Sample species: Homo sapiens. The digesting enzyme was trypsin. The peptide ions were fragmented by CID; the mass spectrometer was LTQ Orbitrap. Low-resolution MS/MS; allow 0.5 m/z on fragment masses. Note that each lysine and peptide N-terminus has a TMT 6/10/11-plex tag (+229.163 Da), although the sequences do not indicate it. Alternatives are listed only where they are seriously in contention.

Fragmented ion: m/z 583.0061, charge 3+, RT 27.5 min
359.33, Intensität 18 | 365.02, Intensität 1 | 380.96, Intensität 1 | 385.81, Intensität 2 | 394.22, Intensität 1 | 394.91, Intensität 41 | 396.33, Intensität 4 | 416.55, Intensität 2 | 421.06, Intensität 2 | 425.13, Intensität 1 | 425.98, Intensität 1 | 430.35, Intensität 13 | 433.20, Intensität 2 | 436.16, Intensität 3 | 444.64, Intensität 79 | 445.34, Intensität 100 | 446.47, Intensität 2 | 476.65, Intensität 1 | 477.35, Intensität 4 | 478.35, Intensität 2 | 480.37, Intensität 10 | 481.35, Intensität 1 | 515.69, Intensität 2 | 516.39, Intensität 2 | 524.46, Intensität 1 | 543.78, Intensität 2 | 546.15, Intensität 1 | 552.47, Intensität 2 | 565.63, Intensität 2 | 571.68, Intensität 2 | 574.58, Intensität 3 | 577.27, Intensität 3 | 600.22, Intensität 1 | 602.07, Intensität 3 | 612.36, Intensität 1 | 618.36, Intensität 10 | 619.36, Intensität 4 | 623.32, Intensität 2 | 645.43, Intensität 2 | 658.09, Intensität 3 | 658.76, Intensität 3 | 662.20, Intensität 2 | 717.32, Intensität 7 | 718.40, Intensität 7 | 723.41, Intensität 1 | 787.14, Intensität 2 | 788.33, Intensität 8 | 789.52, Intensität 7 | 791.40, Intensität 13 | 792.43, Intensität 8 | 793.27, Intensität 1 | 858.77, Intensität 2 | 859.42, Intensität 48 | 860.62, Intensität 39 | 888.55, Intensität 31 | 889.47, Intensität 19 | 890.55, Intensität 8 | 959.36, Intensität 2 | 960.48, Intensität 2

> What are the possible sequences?
ASTEVAAPPAVVLHR (confidence 99%)

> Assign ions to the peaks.
359.33	b5^2
394.91	b6^2
396.33	y7^2
430.35	b7^2
444.64	y8^2
480.37	y9^2
515.69	y10^2
618.36	b4
619.36	b4 isotope
623.32	y5
717.32	b5
718.40	b13^2
787.14	b14^2
788.33	b6
791.40	y7
792.43	y7 isotope
859.42	b7
888.55	y8
889.47	y8 isotope

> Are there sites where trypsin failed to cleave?
No, none.

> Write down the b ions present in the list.
b4, b5, b6, b7, b13 and b14.

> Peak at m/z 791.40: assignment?
The ion y7 accounts for m/z 791.40: the last 7 residues (PAVVLHR), charge 1+.

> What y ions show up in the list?
y5, y7, y8, y9 and y10.